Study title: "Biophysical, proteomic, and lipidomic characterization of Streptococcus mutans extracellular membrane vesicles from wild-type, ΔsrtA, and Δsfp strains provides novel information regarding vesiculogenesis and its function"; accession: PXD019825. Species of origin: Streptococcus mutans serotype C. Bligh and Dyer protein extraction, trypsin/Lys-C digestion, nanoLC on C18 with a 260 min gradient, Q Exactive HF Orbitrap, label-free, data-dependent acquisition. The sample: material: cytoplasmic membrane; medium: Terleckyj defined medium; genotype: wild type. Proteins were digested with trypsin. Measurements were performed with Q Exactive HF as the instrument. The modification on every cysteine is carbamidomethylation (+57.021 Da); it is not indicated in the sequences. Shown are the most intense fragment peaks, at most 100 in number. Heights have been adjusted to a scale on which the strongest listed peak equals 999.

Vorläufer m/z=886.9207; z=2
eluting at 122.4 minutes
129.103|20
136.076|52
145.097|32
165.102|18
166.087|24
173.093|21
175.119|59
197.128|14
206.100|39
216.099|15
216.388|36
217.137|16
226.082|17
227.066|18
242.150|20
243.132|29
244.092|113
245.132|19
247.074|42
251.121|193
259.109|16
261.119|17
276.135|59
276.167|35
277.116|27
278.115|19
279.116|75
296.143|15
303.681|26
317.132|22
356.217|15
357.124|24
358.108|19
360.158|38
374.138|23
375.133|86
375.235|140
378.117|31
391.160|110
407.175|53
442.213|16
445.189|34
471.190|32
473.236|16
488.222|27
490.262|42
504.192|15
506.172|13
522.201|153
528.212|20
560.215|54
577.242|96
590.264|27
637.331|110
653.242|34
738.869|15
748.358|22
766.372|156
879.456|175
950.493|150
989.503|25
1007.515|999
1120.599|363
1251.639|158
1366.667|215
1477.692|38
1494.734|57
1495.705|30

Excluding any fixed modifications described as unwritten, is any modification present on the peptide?
The answer is no.

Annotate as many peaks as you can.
[(1007.515, "y9"), (1120.599, "y10"), (1366.667, "y12"), (251.121, "a2"), (879.456, "y7"), (1251.639, "y11"), (766.372, "y6"), (522.201, "b4"), (950.493, "y8"), (375.235, "y3"), (244.092, "QD internal"), (391.160, "FQD internal"), (637.331, "y5"), (375.133, "QDM internal"), (279.116, "b2"), (175.119, "y1"), (276.135, "FQ internal"), (1494.734, "y13"), (407.175, "b3"), (490.262, "y4"), (247.074, "DM internal"), (360.158, "DMI internal"), (1477.692, "y13-NH3"), (276.167, "y2"), (653.242, "b5"), (243.132, "IE internal"), (277.116, "EF internal"), (989.503, "y9-H2O"), (748.358, "y6-H2O"), (242.150, "IGA internal"), (245.132, "MI internal"), (259.109, "EF-H2O internal"), (473.236, "y4-NH3"), (217.137, "MI-CO internal"), (504.192, "b4-H2O"), (216.099, "QD-CO internal")]

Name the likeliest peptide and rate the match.
1. MFQDMIGAIEFDVTR (very strong)

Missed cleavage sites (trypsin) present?
No, none.